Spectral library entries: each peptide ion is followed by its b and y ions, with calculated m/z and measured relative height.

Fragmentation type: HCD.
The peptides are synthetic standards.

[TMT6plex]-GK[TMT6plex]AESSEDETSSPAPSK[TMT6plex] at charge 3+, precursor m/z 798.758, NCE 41
280.6839: 20.0 "y3++"
287.1917: 2.0 "b1"
316.2025: 1.0 "y4++"
322.7284: 3.0 "b2++"
358.2470: 3.0 "b3++"
376.2757: 26.0 "y1"
422.7683: 13.0 "b4++"
463.3078: 22.0 "y2"
466.2843: 5.0 "b5++"
509.8003: 6.0 "b6++"
560.3605: 100.0 "y3"
574.3216: 11.0 "b7++"
631.3976: 20.0 "y4"
631.8351: 85.0 "b8++"
644.4496: 4.0 "b2"
696.3564: 33.0 "b9++"
715.4867: 3.0 "b3"
728.4504: 35.0 "y5"
746.8802: 16.0 "b10++"
790.3962: 6.0 "b11++"
815.4824: 9.0 "y6"
833.9122: 3.0 "b12++"
844.5293: 5.0 "b4"
902.5145: 6.0 "y7"
931.5613: 2.0 "b5"
1003.5621: 3.0 "y8"
1018.5933: 2.0 "b6"
1132.6047: 1.0 "y9"
1147.6359: 3.0 "b7"
1247.6317: 1.0 "y10"
1262.6628: 9.0 "b8"
1391.7054: 3.0 "b9"

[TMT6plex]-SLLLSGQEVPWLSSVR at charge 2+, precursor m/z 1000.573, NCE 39
175.1190: 39.0 "y1"
274.1874: 5.0 "y2"
317.2022: 77.0 "b1"
361.2194: 7.0 "y3"
430.2863: 98.0 "b2"
448.2514: 15.0 "y4"
543.3704: 100.0 "b3"
561.3355: 7.0 "y5"
656.4544: 63.0 "b4"
743.4865: 28.0 "b5"
747.4148: 5.0 "y6"
800.5079: 11.0 "b6"
844.4676: 62.0 "y7"
928.5665: 20.0 "b7"
943.5359: 30.0 "y8"
1057.6091: 54.0 "b8"
1072.5786: 11.0 "y9"
1156.6775: 35.0 "b9"
1200.6372: 7.0 "y10"
1257.6586: 30.0 "y11"
1344.6907: 59.0 "y12"
1457.7747: 33.0 "y13"
1570.8588: 21.0 "y14"

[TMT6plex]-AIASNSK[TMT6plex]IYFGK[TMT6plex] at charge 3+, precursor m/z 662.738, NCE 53
301.2073: 100.0 "b1"
376.2757: 9.0 "y1"
414.2914: 41.0 "b2"
433.2972: 17.0 "y2"
485.3285: 20.0 "b3"
565.8503: 1.0 "b7++"
572.3605: 12.0 "b4"
580.3656: 8.0 "y3"
686.4034: 8.0 "b5"
743.4290: 5.0 "y4"
773.4355: 6.0 "b6"
856.5130: 1.0 "y5"